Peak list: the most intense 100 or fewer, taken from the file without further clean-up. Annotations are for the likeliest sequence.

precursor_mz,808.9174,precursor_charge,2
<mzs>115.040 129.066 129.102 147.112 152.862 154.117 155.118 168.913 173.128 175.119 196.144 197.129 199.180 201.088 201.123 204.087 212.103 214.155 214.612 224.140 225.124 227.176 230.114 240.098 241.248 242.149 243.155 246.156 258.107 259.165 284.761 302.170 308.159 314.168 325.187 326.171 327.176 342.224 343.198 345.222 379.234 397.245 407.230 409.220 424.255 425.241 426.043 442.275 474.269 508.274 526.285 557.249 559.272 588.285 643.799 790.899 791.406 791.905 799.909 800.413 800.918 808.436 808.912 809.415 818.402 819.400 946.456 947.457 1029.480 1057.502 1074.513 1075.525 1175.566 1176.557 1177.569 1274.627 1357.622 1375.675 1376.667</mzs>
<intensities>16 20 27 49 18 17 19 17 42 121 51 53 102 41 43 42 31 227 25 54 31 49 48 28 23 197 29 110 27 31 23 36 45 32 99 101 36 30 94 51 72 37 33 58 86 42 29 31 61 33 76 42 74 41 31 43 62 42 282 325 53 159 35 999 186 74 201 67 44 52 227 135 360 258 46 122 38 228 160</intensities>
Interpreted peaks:
175.119,y1 +R
246.156,y2 +A
345.222,y3 +V
474.269,y4 +E
818.402,y7 +SQE
946.456,y8 +Q
1074.513,y9 +Q
1175.566,y10 +T
588.285,y10^2+
1274.627,y11 +V
1375.675,y12 +T
242.149,b2 +QL
343.198,b3 +T
1057.502,y9-NH3
224.140,b2-H2O
225.124,b2-NH3
325.187,b3-H2O
326.171,b3-NH3
424.255,b4-H2O
425.241,b4-NH3
526.285,b5-NH3
214.155,a2
799.909,precursor-H2O^2+
800.413,precursor-NH3^2+
808.912,precursor^2+
173.128,TV-CO internal
201.123,TV internal
212.103,TQ-H2O internal
230.114,TQ internal
240.098,QE-H2O internal
258.107,QE internal
302.170,TVT internal
243.155,b2 iso1
327.176,b3-NH3 iso1
800.918,precursor-NH3^2+ iso1
819.400,y7 iso1
947.457,y8 iso1
1075.525,y9 iso1
1376.667,y12 iso1
Proposed sequence: QLTVTQQSQEEVAR [99%]
Formula: C66H113N21O26; Calculated mass: 1615.8166 Da; Cleavages seen: 10 of 13; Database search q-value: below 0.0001; Observed mass: 1615.820 Da

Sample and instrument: Sample origin: Mus musculus. Experimental condition: material: brain tryptic digest; dose: 100 ng peptide injected. Protein cleavage by trypsin. Tandem mass spectra were obtained on Q Exactive by means of HCD fragmentation.